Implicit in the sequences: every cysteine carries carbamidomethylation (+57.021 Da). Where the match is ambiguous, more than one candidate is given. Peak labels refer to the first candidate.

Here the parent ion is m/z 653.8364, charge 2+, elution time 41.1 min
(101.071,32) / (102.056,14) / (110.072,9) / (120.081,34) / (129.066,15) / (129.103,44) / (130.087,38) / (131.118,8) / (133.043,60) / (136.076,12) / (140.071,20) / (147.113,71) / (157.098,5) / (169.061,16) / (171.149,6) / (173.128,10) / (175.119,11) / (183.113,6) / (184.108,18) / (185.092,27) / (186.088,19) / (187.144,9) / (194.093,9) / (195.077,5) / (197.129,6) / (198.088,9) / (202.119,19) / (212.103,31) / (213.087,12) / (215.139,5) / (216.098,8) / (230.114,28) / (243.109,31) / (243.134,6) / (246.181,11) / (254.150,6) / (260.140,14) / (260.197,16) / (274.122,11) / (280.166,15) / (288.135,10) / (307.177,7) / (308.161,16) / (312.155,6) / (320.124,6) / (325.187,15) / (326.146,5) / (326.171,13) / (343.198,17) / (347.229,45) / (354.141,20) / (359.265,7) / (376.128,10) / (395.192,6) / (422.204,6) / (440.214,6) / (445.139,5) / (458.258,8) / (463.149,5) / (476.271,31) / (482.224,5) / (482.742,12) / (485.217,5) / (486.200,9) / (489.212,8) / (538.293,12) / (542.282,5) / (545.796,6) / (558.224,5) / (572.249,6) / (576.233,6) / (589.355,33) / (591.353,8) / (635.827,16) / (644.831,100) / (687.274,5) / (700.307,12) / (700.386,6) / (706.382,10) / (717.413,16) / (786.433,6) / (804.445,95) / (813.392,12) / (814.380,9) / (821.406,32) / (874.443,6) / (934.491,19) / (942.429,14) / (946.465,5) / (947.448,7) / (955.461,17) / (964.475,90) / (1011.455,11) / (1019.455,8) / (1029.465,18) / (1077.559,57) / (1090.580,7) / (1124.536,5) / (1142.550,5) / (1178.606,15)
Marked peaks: {"y1": 147.113, "y2": 260.197, "y3": 347.229, "y4": 476.271, "y5": 589.355, "y6": 717.413, "y7": 804.445, "y8": 964.475, "y8^2": 482.742, "y9": 1077.559, "y10": 1178.606, "b2": 230.114, "b3": 343.198, "y1-H2O": 129.103, "y1-NH3": 130.087, "y4-H2O": 458.258, "y6-NH3": 700.386, "y7-H2O": 786.433, "y8-H2O": 946.465, "y8-NH3": 947.448, "b2-H2O": 212.103, "b2-NH3": 213.087, "b3-H2O": 325.187, "b3-NH3": 326.171, "b4-H2O": 485.217, "b4-NH3": 486.200, "b5-H2O": 572.249, "b6-H2O": 700.307, "b7-H2O": 813.392, "b7-NH3": 814.380, "b8-H2O": 942.429, "b9-H2O": 1029.465, "b10-H2O": 1142.550, "a1": 101.071, "a2": 202.119, "precursor-H2O^2": 644.831, "int TL-CO": 187.144, "int TL-H2O": 197.129, "int SQ-H2O": 198.088, "int TL": 215.139, "int SQ": 216.098, "int LE": 243.134, "int LC": 274.122, "int CSQ": 376.128, "int LCSQ": 489.212, "Imm-E": 102.056, "Imm-C(cam)": 133.043}
Rank 1: QTLCSQLESIK, 99%
Theoretical neutral mass: 1305.6599 Da
Mass error: -1.2 ppm
Cleavages seen: 10 of 10
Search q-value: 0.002

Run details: Protein cleavage by trypsin. The experiment used Q Exactive HF as its mass spectrometer.